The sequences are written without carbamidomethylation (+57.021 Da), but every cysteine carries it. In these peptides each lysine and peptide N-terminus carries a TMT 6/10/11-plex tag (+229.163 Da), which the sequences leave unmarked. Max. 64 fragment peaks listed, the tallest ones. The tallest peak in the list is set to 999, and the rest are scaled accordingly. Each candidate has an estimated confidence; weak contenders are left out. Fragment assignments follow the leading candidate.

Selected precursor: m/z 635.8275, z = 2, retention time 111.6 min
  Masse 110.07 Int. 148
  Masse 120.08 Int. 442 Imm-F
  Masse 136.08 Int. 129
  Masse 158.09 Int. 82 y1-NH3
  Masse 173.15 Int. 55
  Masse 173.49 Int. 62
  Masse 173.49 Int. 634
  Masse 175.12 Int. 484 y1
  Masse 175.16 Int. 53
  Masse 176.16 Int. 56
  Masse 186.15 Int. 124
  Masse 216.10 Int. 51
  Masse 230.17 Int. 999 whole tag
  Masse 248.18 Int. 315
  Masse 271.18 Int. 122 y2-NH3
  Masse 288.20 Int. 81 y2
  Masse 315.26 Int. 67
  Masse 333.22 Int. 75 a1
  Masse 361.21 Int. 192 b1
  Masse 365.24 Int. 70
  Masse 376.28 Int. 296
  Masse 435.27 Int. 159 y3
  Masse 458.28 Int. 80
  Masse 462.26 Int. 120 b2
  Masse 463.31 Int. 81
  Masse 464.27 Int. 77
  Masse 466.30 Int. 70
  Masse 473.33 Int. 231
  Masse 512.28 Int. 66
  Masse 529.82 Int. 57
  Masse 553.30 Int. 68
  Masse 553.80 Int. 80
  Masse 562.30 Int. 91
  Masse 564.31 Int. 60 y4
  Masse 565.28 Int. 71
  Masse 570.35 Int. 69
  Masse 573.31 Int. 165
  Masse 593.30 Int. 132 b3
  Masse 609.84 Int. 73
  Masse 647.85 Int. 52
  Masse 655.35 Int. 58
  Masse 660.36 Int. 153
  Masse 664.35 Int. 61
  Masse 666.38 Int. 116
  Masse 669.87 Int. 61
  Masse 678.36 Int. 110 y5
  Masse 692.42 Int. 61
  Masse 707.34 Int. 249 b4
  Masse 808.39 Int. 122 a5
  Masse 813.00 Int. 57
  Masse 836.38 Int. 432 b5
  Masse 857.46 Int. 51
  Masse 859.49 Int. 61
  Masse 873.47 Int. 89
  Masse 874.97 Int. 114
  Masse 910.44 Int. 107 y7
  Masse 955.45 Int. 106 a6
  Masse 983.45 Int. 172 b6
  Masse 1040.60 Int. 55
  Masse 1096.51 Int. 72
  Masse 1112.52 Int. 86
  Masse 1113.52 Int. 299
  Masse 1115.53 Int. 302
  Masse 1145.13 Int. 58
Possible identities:
- MTMNEFLR [high]
Calculated mass: 1269.6413 Da | Intensity explained: 45% | Backbone bonds with an ion: 7 of 7 | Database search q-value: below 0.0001 | Protein: Branched-chain-amino-acid aminotransferase, mitochondrial (BCAT2, A0A8D1P2D0) | Residues: 524-531 | Precursor neutral mass: 1269.640 Da | Order taken from the database: none

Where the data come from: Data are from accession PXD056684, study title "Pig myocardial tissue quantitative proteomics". Source species: Sus scrofa domesticus. Experimental condition: strain: Large White; material: myocardial tissue. Protein cleavage by trypsin. These are HCD spectra acquired on Orbitrap Fusion.